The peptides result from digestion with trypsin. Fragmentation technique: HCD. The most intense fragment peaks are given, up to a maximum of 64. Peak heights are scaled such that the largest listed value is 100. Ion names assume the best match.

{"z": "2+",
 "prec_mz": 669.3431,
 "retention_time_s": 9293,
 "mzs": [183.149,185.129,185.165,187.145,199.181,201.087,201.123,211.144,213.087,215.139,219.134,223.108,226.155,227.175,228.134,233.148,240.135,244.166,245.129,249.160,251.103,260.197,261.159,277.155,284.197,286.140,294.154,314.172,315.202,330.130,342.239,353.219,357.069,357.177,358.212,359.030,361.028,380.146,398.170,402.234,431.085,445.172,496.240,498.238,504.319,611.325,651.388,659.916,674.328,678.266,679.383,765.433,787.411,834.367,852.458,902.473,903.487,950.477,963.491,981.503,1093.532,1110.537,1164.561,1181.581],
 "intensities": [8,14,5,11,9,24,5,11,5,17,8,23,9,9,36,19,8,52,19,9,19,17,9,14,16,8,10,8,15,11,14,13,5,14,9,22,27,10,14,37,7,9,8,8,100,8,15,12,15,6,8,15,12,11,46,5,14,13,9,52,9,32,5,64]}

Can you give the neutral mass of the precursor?
1336.672 Da, found by subtracting 1.00728 from the m/z and multiplying the difference by 2.

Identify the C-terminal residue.
Lysine (K).

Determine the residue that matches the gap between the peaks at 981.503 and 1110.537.
Measured gap 129.034 versus residue mass 129.043: a match to glutamate (E).

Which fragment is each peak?
260.197: y2 +IK
504.319: y4 +PF
651.388: y5 +F
765.433: y6 +N
852.458: y7 +S
981.503: y8 +E
1110.537: y9 +E
1181.581: y10 +A
228.134: b2 +[Carbamyl]-IA
357.177: b3 +E
834.367: b7
963.491: y8-H2O
1093.532: y9-NH3
1164.561: y10-NH3
330.130: AEE internal
358.212: PFI internal

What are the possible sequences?
[Carbamyl]-IAEESNFPFIK, probability 99%

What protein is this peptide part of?
Vesicle-fusing ATPase (NSF, P46459), residues 556 to 566.

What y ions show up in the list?
y2, y4, y5, y6, y7, y8, y9 and y10.